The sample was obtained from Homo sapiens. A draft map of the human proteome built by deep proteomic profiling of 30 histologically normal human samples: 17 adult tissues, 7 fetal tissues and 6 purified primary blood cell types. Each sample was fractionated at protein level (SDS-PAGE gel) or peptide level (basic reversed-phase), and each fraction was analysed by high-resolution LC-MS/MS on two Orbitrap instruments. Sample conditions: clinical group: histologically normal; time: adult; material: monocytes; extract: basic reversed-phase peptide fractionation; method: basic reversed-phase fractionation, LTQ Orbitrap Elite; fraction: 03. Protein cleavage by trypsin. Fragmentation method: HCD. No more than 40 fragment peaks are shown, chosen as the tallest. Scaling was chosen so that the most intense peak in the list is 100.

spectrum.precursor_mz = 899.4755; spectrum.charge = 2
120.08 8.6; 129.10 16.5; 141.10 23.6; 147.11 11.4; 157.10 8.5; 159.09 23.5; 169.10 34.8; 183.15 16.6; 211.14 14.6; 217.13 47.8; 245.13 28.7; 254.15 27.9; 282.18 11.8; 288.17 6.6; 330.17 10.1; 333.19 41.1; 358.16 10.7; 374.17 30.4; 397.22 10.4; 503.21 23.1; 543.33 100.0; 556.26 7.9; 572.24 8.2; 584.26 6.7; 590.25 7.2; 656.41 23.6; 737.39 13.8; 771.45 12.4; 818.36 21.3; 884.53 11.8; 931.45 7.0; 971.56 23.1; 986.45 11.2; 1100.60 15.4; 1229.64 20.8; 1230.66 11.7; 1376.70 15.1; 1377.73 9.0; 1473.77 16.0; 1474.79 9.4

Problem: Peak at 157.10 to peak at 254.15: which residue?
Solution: gap=97.05; residue=proline (P); residue mass=97.05

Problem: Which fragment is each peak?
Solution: 120.08 is F immonium, 129.10 is a1, 141.10 is PA-CO internal, 147.11 is y1, 157.10 is b1, 159.09 is W immonium, 169.10 is PA internal, 183.15 is LP-CO internal, 211.14 is LP internal, 217.13 is PF-CO internal, 245.13 is PF internal, 254.15 is b2, 330.17 is ESL internal, 333.19 is y2, 374.17 is PFE internal, 397.22 is PLW internal, 503.21 is PFEE internal, 543.33 is y4, 590.25 is PFEES internal, 656.41 is y5, 737.39 is y12(2+), 771.45 is y6, 971.56 is y8, 1100.60 is y9, 1229.64 is y10, 1376.70 is y11, 1473.77 is y12

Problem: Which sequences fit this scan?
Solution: [Carbamyl]-LPAPFEESLDLPLWK
Chance of being right: 99%
Lower-ranked matches: none in contention

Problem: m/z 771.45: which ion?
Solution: m/z 771.45 represents y6, namely the last 6 residues (DLPLWK), charge 1+.